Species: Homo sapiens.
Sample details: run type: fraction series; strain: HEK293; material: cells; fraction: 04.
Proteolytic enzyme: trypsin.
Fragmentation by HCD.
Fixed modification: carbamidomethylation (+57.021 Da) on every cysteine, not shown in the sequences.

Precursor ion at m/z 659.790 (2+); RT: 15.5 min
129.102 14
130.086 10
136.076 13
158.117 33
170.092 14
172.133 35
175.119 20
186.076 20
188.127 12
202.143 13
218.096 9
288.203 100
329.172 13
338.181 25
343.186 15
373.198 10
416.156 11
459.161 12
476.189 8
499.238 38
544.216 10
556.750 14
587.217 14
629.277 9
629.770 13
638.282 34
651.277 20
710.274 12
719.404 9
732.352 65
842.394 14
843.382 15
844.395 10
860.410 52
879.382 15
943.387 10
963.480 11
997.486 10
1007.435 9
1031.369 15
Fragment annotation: y(1) (175.12), y(2) (288.20), y(6) (732.35), y(7) (860.41), y(8)^2 (499.24), y(9)^2 (556.75), b(3) (459.16), b(4) (587.22), b(8) (1031.37), y(7)-H2O (842.39), y(7)-NH3 (843.38), parent-NH3^2 (651.28), immonium Y (136.08)
Best candidate: [Carbamyl]-YDHQAEEDLR
Match confidence: 99%
Molecular formula: C54H79N17O22
Calculated monoisotopic mass: 1317.5586 Da
From protein: Calponin-3 (CNN3, Q15417)
Location: 24-33
Species: Homo sapiens
Neutral mass: 1317.565 Da